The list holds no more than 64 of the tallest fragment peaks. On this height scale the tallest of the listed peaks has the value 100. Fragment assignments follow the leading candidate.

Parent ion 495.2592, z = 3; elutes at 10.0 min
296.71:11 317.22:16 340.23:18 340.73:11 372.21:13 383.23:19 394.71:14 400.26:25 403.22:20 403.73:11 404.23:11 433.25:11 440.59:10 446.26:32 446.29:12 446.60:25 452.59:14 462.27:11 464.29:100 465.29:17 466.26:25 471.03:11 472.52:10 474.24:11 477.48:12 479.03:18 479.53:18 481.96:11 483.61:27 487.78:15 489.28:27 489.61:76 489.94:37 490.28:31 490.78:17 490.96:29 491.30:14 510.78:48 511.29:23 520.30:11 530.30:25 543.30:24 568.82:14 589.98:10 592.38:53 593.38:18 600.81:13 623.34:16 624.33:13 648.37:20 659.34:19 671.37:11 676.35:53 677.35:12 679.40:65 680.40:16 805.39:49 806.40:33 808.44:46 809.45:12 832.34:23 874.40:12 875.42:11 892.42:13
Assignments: y5 at 489.28; y9 at 805.39; y9^2+ at 403.22; y10 at 892.42; b5 at 592.38; b5^2+ at 296.71; b6 at 679.40; b6^2+ at 340.23; precursor-18^3+ at 489.61; b5 isotope at 593.38; b6 isotope at 680.40; y9 isotope at 806.40
Assignment: HQRLGSGASTSLGGR
Confidence: 0.50
Runners-up: -
Measured neutral mass: 1482.756 Da

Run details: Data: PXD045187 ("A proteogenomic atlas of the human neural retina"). The sample comes from Homo sapiens. Experimental condition: material: neural retina; clinical group: healthy (no visual impairment). The peptides come from proteins digested with chymotrypsin. Data acquired on timsTOF Pro 2. The fragment scans are low resolution (about ±0.5 m/z).